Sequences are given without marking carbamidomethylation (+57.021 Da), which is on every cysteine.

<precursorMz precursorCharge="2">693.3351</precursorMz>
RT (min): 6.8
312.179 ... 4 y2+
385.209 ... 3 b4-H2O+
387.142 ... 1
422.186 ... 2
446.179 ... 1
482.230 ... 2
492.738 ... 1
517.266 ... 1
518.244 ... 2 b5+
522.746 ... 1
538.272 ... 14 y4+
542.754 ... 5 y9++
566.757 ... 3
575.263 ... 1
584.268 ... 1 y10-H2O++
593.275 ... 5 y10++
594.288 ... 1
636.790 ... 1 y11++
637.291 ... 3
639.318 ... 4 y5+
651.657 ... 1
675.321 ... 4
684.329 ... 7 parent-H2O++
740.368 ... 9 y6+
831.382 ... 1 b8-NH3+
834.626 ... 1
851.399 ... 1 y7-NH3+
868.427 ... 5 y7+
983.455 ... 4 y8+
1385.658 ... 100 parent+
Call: LSTTDQTTPEHR
Estimated confidence: very high, 99%
Theoretical neutral mass: 1384.6583 Da | Mass error: -1.9 ppm | Matched intensity: 88% | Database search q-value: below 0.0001 | Observed mass: 1384.656 Da

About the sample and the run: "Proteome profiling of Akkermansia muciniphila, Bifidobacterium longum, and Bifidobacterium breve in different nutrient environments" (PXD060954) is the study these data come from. The sample was obtained from Akkermansia muciniphila ATCC BAA-835. The digesting enzyme was trypsin. Measurements were performed with timsTOF Pro as the instrument.